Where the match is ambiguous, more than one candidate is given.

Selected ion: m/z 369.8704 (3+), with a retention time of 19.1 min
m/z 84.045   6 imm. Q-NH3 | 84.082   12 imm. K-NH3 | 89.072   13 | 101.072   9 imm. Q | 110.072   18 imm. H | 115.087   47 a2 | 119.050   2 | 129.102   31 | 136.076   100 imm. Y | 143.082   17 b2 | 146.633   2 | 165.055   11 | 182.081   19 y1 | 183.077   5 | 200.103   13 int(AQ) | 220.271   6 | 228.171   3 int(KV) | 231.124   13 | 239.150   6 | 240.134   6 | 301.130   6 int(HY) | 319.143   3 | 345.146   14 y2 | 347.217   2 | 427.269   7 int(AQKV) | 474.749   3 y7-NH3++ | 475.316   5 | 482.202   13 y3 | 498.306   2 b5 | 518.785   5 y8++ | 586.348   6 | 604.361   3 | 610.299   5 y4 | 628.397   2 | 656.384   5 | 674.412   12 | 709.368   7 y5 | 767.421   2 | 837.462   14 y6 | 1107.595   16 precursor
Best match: AAQKVKHYY (high)
Mods: none; Precursor mass error: +1.9 ppm; Intensity explained: 71%; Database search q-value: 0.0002; Species: Homo sapiens; Measured neutral mass: 1106.589 Da

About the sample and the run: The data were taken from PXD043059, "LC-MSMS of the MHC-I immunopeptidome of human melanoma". The sample analysed here came from Homo sapiens. Conditions of this sample: extract: MHC class I immunoprecipitated peptides. Data were acquired on peptides that had not been treated with a protease. Instrument used: orbitrap.